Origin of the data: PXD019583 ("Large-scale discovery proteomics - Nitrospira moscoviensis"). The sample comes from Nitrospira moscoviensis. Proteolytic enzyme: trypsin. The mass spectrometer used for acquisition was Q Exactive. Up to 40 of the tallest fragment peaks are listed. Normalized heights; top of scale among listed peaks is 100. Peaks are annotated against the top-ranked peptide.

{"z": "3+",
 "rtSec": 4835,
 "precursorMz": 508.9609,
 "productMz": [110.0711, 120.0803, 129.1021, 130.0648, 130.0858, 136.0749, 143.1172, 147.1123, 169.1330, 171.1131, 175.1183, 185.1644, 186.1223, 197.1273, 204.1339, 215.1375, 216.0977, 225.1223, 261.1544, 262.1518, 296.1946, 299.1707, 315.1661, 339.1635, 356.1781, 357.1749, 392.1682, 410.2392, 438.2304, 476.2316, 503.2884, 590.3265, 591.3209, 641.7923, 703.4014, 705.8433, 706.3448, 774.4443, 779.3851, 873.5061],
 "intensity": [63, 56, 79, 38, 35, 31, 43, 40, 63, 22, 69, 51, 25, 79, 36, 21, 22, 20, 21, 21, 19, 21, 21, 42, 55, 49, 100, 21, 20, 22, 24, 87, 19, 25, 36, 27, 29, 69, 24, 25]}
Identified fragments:
y1 +R	175.1183
y2 +S	262.1518
y4 +QL	503.2884
y5 +S	590.3265
y6 +L	703.4014
y7 +A	774.4443
y8 +V	873.5061
b3 +ELN	357.1749
b2-H2O	225.1223
b3-H2O	339.1635
b4-H2O	438.2304
a2	215.1375
int. VPV	296.1946
int. NVPV	410.2392
Sequence: ELNVPVVALSQLSR
ID confidence: very high, 99%
Modified residues: none | Chemical formula: C67H117N19O21 | Precursor mass error: -4.1 ppm | Explained intensity: 33% | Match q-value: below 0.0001 | Protein: Replicative DNA helicase (dnaC, A0A0K2GGT0)